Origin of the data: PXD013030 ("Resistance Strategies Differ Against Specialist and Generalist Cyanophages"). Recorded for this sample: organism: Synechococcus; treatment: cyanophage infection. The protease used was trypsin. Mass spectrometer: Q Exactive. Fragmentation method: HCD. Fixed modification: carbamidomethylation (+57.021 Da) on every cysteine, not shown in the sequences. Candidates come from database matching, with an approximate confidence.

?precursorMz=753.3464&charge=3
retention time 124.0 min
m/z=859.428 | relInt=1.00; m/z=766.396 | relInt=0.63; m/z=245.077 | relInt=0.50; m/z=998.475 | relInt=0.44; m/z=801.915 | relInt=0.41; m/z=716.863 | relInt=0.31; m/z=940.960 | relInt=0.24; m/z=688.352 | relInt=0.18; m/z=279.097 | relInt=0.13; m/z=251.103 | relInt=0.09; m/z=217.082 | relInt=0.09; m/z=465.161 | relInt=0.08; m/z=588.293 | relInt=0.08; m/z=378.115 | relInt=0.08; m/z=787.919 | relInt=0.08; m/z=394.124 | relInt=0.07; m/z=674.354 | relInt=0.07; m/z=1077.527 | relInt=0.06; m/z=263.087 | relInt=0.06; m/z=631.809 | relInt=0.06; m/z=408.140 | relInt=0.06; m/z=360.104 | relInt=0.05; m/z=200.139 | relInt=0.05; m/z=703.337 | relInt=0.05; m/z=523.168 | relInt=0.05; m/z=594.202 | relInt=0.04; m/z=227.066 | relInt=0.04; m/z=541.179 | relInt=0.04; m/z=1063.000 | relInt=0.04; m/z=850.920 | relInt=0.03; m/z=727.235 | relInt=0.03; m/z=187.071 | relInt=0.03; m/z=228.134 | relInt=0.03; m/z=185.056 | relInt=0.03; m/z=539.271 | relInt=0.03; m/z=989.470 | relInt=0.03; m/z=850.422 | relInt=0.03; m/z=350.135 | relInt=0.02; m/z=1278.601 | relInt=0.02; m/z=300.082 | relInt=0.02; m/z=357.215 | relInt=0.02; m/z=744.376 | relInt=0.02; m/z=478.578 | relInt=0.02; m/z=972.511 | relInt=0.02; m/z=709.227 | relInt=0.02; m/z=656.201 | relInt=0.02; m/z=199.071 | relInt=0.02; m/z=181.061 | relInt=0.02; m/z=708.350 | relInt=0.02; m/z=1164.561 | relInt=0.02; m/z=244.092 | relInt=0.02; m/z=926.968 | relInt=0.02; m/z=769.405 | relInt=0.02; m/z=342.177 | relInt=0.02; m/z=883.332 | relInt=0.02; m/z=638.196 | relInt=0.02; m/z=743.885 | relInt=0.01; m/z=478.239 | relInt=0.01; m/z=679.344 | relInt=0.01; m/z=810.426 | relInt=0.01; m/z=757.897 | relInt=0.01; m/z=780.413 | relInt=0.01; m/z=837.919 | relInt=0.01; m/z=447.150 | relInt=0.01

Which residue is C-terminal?
D (aspartate).

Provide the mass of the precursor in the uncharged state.
The value is 2257.017 Da, the product of (m/z − 1.00728) and 3.

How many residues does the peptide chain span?
Residues: 20.

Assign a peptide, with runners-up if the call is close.
#1 RSTPSRPTYESLGVADYDED (confidence 0.99)

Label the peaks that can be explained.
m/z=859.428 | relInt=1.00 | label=b16^2; m/z=766.396 | relInt=0.63 | label=b14^2; m/z=245.077 | relInt=0.50 | label=y2-H2O; m/z=998.475 | relInt=0.44 | label=b18^2; m/z=801.915 | relInt=0.41 | label=b15^2; m/z=716.863 | relInt=0.31 | label=b13^2; m/z=940.960 | relInt=0.24 | label=b17^2; m/z=688.352 | relInt=0.18 | label=b12^2; m/z=279.097 | relInt=0.13 | label=int(DY); m/z=251.103 | relInt=0.09 | label=int(DY-CO); m/z=217.082 | relInt=0.09 | label=int(ES); m/z=465.161 | relInt=0.08 | label=int(ADYD); m/z=588.293 | relInt=0.08 | label=b10^2; m/z=378.115 | relInt=0.08 | label=y3; m/z=787.919 | relInt=0.08 | label=?; m/z=394.124 | relInt=0.07 | label=int(DYD); m/z=674.354 | relInt=0.07 | label=?; m/z=1077.527 | relInt=0.06 | label=?; m/z=263.087 | relInt=0.06 | label=y2; m/z=631.809 | relInt=0.06 | label=b11^2; m/z=408.140 | relInt=0.06 | label=int(YDE); m/z=360.104 | relInt=0.05 | label=y3-H2O; m/z=200.139 | relInt=0.05 | label=?; m/z=703.337 | relInt=0.05 | label=?; m/z=523.168 | relInt=0.05 | label=y4-H2O; m/z=594.202 | relInt=0.04 | label=?; m/z=227.066 | relInt=0.04 | label=?; m/z=541.179 | relInt=0.04 | label=y4; m/z=1063.000 | relInt=0.04 | label=b19^2; m/z=850.920 | relInt=0.03 | label=b16-NH3^2; m/z=727.235 | relInt=0.03 | label=y6; m/z=187.071 | relInt=0.03 | label=int(AD); m/z=228.134 | relInt=0.03 | label=int(GVA); m/z=185.056 | relInt=0.03 | label=?; m/z=539.271 | relInt=0.03 | label=?; m/z=989.470 | relInt=0.03 | label=b18-H2O^2; m/z=850.422 | relInt=0.03 | label=b16-H2O^2; m/z=350.135 | relInt=0.02 | label=int(ADY); m/z=1278.601 | relInt=0.02 | label=?; m/z=300.082 | relInt=0.02 | label=?; m/z=357.215 | relInt=0.02 | label=int(SLGV); m/z=744.376 | relInt=0.02 | label=?; m/z=478.578 | relInt=0.02 | label=?; m/z=972.511 | relInt=0.02 | label=?; m/z=709.227 | relInt=0.02 | label=y6-H2O; m/z=656.201 | relInt=0.02 | label=y5; m/z=199.071 | relInt=0.02 | label=int(ES-H2O); m/z=181.061 | relInt=0.02 | label=?; m/z=708.350 | relInt=0.02 | label=b13-NH3^2; m/z=1164.561 | relInt=0.02 | label=?; m/z=244.092 | relInt=0.02 | label=?; m/z=926.968 | relInt=0.02 | label=?; m/z=769.405 | relInt=0.02 | label=?; m/z=342.177 | relInt=0.02 | label=?; m/z=883.332 | relInt=0.02 | label=y8; m/z=638.196 | relInt=0.02 | label=y5-H2O; m/z=743.885 | relInt=0.01 | label=?; m/z=478.239 | relInt=0.01 | label=?; m/z=679.344 | relInt=0.01 | label=b12-H2O^2; m/z=810.426 | relInt=0.01 | label=?; m/z=757.897 | relInt=0.01 | label=?; m/z=780.413 | relInt=0.01 | label=?; m/z=837.919 | relInt=0.01 | label=?; m/z=447.150 | relInt=0.01 | label=?

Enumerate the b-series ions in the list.
b10, b11, b12, b13, b14, b15, b16, b17, b18 and b19.

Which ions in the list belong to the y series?
y2, y3, y4, y5, y6 and y8.

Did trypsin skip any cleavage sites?
The sequence shows 1: after R1.